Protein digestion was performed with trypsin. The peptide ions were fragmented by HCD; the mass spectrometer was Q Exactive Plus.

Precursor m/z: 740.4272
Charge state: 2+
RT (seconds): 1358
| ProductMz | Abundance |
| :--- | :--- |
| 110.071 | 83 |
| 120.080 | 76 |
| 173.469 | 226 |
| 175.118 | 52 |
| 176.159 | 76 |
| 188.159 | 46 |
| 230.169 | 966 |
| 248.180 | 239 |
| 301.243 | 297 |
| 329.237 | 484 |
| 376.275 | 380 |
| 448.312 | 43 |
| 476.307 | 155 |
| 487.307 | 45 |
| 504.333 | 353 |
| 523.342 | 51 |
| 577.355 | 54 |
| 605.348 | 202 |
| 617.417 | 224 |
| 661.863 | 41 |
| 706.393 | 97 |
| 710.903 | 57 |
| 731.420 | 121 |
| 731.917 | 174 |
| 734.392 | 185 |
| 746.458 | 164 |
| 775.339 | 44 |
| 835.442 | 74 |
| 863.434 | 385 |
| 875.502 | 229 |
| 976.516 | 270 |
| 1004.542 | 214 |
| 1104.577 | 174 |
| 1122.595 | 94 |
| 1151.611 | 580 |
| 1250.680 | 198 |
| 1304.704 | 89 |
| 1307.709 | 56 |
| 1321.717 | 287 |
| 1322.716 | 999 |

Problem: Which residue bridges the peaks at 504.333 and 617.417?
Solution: The step is 113.084; leucine or isoleucine (L/I) has residue mass 113.084 and matches it.

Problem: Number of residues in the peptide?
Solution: It has 8 residues.

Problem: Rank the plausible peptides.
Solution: [TMT6plex]-VFEEEIQK[TMT6plex], 99%

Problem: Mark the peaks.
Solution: 230.169 cleaved tag | 1151.611 y7 | 329.237 b1 | 863.434 b5 | 376.275 y1 | 504.333 y2 | 301.243 a1 | 976.516 b6 | 875.502 y5 | 617.417 y3 | 1004.542 y6 | 605.348 b3 | 734.392 b4 | 1104.577 b7 | 731.917 prec-NH3 2+ | 746.458 y4 | 476.307 b2 | 731.420 prec-H2O 2+ | 706.393 a4 | 120.080 imm. F | 835.442 a5 | 577.355 a3 | 487.307 y2-NH3 | 448.312 a2

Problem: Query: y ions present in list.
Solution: y1, y2, y3, y4, y5, y6 and y7.

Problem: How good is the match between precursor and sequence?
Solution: The calculated m/z is 740.4266, so the error is +0.8 ppm.

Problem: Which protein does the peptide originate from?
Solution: S-adenosyl-L-methionine-dependent methyltransferase (CTHT_0011820, G0S0Z8, Chaetomium thermophilum), residues 160 to 167.